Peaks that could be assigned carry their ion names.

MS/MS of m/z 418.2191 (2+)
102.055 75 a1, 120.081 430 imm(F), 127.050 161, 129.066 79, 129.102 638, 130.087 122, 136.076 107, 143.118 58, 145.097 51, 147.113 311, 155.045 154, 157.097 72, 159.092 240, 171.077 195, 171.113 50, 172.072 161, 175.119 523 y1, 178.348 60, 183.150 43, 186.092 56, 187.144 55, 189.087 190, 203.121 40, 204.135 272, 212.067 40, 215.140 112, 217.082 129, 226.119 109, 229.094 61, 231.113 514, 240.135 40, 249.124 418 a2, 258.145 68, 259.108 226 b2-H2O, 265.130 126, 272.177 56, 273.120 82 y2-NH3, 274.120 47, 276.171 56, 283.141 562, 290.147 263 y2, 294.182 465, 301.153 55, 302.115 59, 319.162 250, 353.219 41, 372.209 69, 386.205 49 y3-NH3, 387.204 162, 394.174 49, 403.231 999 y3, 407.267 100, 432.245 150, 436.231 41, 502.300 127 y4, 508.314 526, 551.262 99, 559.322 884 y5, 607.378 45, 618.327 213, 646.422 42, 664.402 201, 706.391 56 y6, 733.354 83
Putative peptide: EFGVIDR
Estimated confidence: 99%
Competing matches: -
Elemental formula: C37H58N10O12; Precursor error: +0.1 ppm; Share of listed intensity explained: 35%; Bond coverage: 6 of 6
Another precursor seems to contribute: TDWLDGK, 2+, precursor 417.70. Ions: y1 147.113, y2 204.135, b2 217.082, y3 319.162, y4 432.245, y5 618.327, y6 733.354

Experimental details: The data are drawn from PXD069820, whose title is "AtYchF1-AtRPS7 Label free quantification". The material is from Arabidopsis thaliana. Sample conditions: material: whole seedlings; time: 11 days old. Peptides were generated by digestion with trypsin. MS/MS on Orbitrap Fusion Lumos, fragmentation by HCD.